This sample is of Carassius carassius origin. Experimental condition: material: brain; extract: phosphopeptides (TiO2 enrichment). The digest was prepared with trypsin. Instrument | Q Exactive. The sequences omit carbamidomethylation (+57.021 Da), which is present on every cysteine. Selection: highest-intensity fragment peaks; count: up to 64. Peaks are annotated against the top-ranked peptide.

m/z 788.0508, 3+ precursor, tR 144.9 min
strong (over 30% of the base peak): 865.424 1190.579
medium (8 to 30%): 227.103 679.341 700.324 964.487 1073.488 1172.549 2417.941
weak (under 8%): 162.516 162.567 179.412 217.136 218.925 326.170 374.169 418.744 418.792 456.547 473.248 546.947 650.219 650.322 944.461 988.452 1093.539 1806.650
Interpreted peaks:
| m/z | ion |
|---|---|
| 679.341 | y5 |
| 865.424 | y6 +W |
| 964.487 | y7 +V |
| 1093.539 | y8 +E |
| 1190.579 | y9 +P |
| 700.324 | b6 |
| 944.461 | b8 +PF |
| 1073.488 | b9 +E |
| 1172.549 | b10 +V |
| 227.103 | int. PE |
| 326.170 | int. EVP |
| 374.169 | int. PFE |
Candidate sequences:
1. NNDKEVPFEVPEVWFEEVR [0.90]
Modified residues: none
Molecular formula: C108H156N26O34
Monoisotopic mass: 2361.1277 Da
Share of listed intensity explained: 77%
Backbone bonds with an ion: 8 of 18
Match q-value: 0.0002
Protein match: Leucine-rich PPR motif-containing protein, mitochondrial-like (LOC113057116, A0A6P6L650)
Position in protein: 1031-1049